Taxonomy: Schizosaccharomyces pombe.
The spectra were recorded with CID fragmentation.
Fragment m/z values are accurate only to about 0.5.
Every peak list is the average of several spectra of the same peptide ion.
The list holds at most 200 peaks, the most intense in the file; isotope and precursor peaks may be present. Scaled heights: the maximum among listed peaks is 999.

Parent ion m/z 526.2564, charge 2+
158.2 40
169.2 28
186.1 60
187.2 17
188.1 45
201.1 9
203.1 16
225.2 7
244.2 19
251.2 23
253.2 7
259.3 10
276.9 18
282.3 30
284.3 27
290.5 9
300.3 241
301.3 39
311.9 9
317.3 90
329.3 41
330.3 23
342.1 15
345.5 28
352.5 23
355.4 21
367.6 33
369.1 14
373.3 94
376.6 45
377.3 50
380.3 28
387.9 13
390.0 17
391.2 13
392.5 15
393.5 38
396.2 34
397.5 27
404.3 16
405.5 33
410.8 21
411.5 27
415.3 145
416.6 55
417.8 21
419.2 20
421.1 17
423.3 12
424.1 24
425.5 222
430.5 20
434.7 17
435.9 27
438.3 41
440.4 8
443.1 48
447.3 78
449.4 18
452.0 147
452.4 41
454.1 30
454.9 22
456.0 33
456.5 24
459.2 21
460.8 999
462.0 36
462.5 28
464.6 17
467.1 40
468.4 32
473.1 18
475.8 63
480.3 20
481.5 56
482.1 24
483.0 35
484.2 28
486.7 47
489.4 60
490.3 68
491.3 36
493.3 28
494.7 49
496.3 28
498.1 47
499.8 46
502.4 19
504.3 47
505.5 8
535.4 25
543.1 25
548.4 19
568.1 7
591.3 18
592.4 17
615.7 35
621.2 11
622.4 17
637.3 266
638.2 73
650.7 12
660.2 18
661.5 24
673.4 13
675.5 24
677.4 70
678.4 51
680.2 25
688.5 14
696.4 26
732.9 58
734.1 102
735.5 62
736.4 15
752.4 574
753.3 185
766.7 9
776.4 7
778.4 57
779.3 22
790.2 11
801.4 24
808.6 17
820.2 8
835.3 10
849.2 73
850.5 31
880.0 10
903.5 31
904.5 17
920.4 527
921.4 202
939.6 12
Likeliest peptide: LHEEQDPAL [99%]
Molecular formula: C45H70N12O17
Intensity explained: 46%
Cleavages seen: 6 of 8
Source protein: Oxysterol-binding protein homolog C23B6.01c (SPCC23B6.01c, Q9UUA1)
Protein positions: 471-479
Protein's organism: Schizosaccharomyces pombe
Residues the ladder does not order: L1-H2, E4-Q5
Annotated peaks: y3 300.3, y4 415.3, y7 801.4, b2 251.2, b3 380.3, b5 637.3, b6 752.4, b7 2+ 425.5, b8 920.4, b8-NH3 903.5, b8 2+ or y8-H2O 2+ 460.8, b5 isotope 638.2, b6 isotope 753.3, b8-NH3 isotope 904.5